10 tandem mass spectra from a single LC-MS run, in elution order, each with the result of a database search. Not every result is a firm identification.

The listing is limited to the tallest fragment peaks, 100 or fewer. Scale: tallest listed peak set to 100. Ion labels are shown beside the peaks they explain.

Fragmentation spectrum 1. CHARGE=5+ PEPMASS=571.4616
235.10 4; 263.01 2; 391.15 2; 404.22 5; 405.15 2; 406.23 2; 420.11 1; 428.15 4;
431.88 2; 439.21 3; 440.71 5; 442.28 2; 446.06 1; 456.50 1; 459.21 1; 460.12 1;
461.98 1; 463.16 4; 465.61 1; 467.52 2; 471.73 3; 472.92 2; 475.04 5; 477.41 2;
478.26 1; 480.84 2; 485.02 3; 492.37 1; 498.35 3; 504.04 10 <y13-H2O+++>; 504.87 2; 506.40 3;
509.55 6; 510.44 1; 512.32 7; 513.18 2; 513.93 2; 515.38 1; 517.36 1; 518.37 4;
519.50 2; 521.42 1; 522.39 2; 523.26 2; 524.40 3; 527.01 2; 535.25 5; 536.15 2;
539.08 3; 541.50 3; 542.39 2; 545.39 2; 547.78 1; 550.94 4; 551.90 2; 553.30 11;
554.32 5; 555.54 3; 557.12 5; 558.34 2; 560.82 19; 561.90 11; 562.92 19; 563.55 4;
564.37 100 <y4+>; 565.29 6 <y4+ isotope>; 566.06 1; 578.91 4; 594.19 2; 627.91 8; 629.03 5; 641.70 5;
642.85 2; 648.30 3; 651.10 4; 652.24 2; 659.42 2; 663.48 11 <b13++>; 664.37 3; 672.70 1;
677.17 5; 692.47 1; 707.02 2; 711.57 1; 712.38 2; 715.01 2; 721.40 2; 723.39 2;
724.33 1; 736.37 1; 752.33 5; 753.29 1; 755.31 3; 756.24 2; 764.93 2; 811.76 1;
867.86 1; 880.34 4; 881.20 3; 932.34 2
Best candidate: GSTC[Carbamidomethyl]HIPHPIPGASGTC[Carbamidomethyl]VSEDKEQC[Carbamidomethyl]K via the M+1 peak
Estimated confidence: probable
Formula: C116H186N36O42S3
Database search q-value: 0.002
Order taken from the database: G1-A13, S14-K22, E23-K26

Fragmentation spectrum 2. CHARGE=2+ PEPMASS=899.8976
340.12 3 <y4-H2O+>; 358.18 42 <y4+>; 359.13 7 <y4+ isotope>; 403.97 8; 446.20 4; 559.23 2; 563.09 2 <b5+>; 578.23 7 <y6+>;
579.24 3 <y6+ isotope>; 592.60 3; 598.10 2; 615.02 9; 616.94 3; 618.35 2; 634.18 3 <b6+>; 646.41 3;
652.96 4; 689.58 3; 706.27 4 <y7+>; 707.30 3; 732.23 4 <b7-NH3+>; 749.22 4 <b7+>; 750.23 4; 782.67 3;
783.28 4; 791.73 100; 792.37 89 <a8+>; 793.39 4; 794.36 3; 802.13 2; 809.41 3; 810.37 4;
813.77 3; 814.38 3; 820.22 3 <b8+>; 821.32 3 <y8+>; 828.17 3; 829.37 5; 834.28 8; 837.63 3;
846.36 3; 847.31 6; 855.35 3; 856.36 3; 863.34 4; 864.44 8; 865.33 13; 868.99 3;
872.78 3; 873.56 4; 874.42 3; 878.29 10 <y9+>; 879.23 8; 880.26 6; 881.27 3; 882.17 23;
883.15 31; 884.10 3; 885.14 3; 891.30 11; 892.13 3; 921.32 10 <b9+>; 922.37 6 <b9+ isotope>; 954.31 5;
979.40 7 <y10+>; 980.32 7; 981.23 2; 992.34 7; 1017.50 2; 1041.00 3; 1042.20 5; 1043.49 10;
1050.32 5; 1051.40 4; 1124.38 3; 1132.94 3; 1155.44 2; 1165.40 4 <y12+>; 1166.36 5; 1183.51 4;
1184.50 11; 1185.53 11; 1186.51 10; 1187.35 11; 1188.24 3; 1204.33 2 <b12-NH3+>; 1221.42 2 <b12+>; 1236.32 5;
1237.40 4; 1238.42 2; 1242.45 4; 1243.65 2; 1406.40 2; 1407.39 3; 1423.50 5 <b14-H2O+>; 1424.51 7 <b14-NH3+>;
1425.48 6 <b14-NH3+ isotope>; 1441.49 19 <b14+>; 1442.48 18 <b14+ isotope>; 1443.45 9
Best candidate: TAENFAN[Deamidated]ATGDQGYPGGK
Estimated confidence: secure
Formula: C76H111N21O30
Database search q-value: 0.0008
Order taken from the database: T1-F5, G13-Y14, P15-K18

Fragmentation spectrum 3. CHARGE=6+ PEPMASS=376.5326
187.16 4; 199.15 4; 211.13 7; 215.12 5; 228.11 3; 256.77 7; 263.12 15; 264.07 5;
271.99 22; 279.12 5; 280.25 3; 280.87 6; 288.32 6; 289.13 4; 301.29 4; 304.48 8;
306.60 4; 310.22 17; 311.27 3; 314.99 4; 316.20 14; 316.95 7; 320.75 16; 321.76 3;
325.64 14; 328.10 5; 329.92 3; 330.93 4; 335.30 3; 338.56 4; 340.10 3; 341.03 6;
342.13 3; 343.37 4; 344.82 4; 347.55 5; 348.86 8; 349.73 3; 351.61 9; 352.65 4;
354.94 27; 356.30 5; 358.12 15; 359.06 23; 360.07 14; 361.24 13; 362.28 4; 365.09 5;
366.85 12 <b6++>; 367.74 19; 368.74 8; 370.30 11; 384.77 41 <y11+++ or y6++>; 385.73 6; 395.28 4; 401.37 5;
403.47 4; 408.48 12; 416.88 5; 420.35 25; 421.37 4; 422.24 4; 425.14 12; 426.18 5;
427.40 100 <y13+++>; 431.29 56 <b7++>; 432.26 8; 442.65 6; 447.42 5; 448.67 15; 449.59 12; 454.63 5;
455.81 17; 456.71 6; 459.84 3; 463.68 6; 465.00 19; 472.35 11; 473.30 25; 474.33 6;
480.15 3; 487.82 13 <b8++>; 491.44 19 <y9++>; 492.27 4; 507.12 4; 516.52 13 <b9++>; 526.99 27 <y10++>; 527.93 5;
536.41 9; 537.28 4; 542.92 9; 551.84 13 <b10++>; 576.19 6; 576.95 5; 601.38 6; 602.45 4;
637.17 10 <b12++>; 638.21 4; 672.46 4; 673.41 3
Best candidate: HKEHLSELGAVAAAAFAHHEK via the M+1 peak
Estimated confidence: probable
Formula: C100H153N31O29
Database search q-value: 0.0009
Order taken from the database: H1-S6, A13-K21

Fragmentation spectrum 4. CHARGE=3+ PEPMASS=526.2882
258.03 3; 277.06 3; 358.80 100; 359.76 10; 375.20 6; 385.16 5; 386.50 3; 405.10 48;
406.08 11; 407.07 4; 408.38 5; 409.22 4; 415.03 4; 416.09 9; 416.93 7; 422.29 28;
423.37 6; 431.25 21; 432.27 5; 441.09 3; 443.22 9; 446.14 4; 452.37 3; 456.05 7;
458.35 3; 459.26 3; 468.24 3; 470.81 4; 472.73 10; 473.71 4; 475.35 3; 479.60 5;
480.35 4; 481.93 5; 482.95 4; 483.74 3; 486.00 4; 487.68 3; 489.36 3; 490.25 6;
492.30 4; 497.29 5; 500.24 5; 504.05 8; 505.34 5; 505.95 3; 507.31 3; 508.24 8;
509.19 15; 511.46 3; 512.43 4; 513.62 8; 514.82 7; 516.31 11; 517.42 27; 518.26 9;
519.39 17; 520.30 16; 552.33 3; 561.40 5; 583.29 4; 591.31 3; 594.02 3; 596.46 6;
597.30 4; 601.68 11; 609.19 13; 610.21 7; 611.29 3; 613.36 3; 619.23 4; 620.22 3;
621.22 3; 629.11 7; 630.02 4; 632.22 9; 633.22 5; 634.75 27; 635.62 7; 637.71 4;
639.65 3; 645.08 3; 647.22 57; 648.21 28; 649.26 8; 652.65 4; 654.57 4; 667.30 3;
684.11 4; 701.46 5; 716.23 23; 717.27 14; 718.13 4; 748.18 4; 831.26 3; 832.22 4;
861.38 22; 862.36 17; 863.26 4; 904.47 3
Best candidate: none found

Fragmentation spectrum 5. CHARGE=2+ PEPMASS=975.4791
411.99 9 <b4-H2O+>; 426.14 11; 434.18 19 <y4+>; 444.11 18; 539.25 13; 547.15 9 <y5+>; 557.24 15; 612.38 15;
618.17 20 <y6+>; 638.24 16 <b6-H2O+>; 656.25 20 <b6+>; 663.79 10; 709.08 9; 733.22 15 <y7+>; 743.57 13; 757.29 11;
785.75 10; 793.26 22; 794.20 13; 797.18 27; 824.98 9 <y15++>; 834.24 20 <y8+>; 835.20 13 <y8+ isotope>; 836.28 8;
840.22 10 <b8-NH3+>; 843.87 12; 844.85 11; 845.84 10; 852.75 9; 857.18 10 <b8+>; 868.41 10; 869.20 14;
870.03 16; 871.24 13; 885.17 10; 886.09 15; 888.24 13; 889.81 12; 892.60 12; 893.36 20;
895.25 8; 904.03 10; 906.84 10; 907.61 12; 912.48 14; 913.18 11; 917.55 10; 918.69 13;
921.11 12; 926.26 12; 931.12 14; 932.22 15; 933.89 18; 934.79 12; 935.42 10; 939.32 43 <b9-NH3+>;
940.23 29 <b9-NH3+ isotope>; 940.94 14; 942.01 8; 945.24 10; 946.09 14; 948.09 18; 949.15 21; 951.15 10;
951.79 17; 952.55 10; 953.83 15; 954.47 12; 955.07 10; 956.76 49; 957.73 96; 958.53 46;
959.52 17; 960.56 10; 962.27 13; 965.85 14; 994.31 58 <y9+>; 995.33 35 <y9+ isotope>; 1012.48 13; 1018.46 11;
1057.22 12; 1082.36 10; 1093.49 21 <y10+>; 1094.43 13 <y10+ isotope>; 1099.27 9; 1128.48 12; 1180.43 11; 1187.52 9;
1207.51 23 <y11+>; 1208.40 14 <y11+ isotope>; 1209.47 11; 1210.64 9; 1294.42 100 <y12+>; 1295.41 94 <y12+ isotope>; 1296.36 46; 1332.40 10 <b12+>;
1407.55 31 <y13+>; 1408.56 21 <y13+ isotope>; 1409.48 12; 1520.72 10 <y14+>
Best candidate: VN[Deamidated]SQLISNVC[Carbamidomethyl]TDALSAEK
Estimated confidence: probable
Close rivals: VNSQ[Deamidated]LISNVC[Carbamidomethyl]TDALSAEK - outside chance
These differ only in where the modification sits.
Formula: C80H136N22O32S
Order taken from the database: V1-S3, S15-K18

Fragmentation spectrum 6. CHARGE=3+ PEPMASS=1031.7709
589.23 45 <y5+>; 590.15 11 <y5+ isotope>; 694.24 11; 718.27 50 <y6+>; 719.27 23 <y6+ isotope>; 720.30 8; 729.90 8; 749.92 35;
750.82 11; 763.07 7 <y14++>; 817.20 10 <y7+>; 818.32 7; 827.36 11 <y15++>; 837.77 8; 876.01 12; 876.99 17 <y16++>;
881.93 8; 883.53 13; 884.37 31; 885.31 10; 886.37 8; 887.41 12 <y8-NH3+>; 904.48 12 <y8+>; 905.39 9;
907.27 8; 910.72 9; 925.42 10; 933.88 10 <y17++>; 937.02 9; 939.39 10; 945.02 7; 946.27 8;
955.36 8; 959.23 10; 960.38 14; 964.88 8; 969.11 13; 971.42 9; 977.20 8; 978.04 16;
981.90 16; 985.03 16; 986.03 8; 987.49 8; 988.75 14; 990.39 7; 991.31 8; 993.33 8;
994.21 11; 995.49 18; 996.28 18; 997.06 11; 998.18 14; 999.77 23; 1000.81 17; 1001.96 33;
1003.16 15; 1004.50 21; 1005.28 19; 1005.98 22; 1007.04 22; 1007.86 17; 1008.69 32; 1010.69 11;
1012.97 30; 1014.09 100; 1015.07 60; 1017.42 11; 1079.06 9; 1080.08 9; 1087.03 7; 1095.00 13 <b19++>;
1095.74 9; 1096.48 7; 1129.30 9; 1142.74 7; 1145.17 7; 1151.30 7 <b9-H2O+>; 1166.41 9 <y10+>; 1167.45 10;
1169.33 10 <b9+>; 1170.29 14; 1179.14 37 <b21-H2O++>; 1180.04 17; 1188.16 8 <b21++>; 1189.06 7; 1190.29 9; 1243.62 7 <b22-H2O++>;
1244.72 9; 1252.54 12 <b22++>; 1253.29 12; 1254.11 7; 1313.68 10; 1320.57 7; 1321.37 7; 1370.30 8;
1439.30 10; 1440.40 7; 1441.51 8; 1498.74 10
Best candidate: MLEMDQEYEGNVEATGEDFSVEPTDTR via the M+1 peak
Estimated confidence: probable
Formula: C128H194N32O53S2
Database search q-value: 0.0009
Order taken from the database: M1-E9, A14-E17, D18-F19, P23-R27

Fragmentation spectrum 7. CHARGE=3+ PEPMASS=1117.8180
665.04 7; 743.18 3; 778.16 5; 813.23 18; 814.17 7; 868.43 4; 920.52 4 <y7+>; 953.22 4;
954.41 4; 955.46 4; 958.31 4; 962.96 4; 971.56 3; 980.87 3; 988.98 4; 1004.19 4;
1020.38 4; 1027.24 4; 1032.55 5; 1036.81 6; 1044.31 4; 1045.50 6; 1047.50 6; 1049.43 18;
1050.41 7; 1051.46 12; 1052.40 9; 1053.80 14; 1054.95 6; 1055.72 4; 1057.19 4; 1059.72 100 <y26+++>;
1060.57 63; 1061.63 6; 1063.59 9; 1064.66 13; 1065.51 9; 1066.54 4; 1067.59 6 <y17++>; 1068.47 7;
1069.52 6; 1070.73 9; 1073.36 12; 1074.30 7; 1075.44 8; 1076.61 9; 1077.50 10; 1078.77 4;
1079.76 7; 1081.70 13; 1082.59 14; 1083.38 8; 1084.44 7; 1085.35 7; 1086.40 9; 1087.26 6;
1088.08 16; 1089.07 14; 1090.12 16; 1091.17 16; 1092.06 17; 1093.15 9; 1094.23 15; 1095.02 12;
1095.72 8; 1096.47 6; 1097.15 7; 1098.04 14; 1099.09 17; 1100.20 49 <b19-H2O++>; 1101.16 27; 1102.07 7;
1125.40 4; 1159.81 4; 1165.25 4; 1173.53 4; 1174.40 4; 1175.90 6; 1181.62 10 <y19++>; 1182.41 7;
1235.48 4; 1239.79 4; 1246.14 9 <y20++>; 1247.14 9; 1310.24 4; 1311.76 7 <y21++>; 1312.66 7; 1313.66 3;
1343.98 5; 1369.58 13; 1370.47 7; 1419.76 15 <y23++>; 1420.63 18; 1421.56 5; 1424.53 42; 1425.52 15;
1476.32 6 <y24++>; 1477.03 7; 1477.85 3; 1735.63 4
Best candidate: SSPQLTDMELDEC[Carbamidomethyl]EETTLHDVNIEEEMR via the M+1 peak
Estimated confidence: uncertain

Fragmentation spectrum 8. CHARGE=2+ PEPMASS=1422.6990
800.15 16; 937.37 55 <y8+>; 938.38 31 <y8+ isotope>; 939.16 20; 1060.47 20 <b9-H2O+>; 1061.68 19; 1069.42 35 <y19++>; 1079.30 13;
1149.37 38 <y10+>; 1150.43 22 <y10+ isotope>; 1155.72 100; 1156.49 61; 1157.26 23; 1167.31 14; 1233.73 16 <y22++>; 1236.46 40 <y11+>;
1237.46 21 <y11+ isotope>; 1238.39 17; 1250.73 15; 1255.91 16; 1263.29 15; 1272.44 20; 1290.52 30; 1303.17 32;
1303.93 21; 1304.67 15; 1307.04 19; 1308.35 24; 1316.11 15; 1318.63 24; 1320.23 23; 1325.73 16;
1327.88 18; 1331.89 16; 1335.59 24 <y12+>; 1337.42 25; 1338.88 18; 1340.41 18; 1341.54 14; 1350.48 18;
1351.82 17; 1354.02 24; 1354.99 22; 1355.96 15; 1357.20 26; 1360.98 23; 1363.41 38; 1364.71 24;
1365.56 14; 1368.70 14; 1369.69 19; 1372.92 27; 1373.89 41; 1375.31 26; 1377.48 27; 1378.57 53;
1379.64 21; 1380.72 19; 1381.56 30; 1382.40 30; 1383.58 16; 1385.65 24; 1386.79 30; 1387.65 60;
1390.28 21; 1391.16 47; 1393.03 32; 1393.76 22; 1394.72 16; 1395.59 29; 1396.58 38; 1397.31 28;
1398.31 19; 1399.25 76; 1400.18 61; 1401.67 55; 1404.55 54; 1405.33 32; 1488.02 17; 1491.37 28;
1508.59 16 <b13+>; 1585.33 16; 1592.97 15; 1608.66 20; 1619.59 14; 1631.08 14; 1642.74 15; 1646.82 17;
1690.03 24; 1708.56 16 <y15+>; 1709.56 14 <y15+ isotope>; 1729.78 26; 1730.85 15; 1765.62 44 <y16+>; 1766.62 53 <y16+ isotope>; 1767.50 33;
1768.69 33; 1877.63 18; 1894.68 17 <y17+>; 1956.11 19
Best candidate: LTYTLDEIEGPFEVSPDGTVKFEEK via the M+1 peak
Estimated confidence: probable
Formula: C129H195N27O45
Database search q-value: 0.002
Order taken from the database: L1-Y3, T4-D6, E7-I8, P11-E13, P16-D17, G18-K25

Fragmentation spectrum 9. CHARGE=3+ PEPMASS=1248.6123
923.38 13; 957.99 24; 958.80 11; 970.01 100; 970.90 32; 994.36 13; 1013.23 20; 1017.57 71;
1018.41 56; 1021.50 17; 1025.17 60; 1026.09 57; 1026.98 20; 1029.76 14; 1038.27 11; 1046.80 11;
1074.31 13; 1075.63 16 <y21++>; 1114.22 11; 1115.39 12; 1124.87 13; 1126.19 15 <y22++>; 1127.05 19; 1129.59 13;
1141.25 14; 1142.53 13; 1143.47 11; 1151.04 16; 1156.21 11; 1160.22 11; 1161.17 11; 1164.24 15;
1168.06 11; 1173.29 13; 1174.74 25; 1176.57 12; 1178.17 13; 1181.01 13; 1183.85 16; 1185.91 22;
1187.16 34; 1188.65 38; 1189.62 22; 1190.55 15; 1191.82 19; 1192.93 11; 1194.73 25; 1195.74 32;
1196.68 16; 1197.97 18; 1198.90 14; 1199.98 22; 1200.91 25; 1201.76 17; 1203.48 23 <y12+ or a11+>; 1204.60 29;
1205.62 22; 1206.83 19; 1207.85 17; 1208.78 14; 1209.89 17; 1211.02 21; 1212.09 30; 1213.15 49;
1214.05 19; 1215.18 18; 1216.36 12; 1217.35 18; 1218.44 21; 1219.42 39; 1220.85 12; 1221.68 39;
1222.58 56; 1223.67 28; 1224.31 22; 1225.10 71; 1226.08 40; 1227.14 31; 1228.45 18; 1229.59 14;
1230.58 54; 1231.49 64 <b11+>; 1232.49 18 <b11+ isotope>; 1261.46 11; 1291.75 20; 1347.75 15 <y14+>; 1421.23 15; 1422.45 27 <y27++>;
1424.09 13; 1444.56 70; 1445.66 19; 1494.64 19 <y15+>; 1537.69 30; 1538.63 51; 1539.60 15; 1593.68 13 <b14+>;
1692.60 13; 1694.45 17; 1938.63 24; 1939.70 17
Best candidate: VEEISQTIDSENFTVQNSVQFSGPLATTSLSTNAK via the M+1 peak
Estimated confidence: outside chance
Close rivals: VEEISQTIDSENFTVQNSVQFSGPLATTSLSTN[Deamidated]AK - outside chance; VEEISQTIDSEN[Deamidated]FTVQNSVQFSGPLATTSLSTNAK - outside chance

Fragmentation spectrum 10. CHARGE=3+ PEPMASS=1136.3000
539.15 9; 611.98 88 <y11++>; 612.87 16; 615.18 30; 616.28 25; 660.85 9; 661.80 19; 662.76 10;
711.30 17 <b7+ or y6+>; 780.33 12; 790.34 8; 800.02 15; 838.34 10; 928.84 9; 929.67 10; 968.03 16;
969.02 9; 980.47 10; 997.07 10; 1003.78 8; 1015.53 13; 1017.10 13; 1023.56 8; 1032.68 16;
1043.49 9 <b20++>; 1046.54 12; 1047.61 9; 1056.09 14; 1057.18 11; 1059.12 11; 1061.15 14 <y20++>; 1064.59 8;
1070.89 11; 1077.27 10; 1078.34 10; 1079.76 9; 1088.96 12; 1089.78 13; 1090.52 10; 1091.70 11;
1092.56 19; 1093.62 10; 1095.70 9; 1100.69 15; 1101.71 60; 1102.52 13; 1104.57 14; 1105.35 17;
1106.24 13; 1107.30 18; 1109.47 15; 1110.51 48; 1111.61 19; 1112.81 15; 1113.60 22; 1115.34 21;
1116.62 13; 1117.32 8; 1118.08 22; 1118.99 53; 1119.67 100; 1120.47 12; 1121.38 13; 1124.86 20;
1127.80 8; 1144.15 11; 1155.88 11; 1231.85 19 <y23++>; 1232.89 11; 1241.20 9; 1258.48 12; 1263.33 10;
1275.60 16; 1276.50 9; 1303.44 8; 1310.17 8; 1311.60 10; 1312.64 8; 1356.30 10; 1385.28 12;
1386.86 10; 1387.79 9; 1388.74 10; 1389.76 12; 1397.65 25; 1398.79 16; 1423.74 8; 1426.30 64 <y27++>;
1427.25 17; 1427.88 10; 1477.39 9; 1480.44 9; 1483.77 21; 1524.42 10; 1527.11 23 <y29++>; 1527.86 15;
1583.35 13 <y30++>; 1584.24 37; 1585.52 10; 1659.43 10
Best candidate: QILSDGPFSEVLTSAQEAIVVPPFVAIAVRPR
Estimated confidence: probable
Formula: C156H252N40O45
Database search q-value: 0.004
Order taken from the database: Q1-I2, S4-D5, G6-S9, E10-L12, T13-V20, P22-R32

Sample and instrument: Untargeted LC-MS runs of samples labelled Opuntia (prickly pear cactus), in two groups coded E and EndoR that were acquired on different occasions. Proteins were subjected to digestion with trypsin. How were the ions fragmented? By CID. Low-resolution MS/MS; allow 0.5 m/z on fragment masses.